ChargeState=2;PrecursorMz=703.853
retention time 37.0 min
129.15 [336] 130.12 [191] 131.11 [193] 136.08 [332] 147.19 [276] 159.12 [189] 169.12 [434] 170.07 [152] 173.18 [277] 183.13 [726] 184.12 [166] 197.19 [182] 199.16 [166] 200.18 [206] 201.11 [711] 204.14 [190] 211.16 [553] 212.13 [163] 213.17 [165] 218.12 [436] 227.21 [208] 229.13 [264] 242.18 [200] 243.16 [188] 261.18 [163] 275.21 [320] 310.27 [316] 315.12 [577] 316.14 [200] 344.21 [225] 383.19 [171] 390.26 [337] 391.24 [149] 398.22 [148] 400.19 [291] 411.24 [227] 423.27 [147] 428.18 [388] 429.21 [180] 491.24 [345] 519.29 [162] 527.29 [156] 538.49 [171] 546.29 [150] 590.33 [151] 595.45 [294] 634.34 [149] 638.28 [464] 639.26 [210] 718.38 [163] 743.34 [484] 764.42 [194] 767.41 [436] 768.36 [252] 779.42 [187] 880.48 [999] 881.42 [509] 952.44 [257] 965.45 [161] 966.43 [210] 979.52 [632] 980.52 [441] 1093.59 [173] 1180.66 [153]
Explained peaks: y1-H2O at 129.15; y1 at 147.19; b2-NH3 at 201.11; y2 at 204.14; b2 at 218.12; y3 at 275.21; b3 at 315.12; y4 at 390.26; a4 at 400.19; b4-NH3 at 411.24; b4 at 428.18; y5 at 491.24; b5 at 527.29; y11^2 at 595.45; y6 at 638.28; y6 13C at 639.26; y7 at 767.41; y7 13C at 768.36; y8 at 880.48; y8 13C at 881.42; y9 at 979.52; y9 13C at 980.52
Ranking:
1. CNPLVLEFTDAGK | near certain, 99%
Modified residues: none
Calculated monoisotopic mass: 1405.6912 Da
Explained intensity: 48%
Cleavages seen: 11 of 12
Neutral mass: 1405.691 Da

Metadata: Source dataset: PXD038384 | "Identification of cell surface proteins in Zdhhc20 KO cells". The sample is from Mus musculus. ZDHHC20, a palmitoyl transferase found in an shRNA screen to promote the metastatic outgrowth of pancreatic cancer cells, was knocked out by CRISPR/Cas9 in mouse pancreatic cancer cells. The cell surface proteome of the knockout cells was compared with that of the parental cells. The peptides result from digestion with trypsin. Instrument: Orbitrap Fusion Lumos; fragmentation: HCD. Fragment tolerance: 0.5 m/z.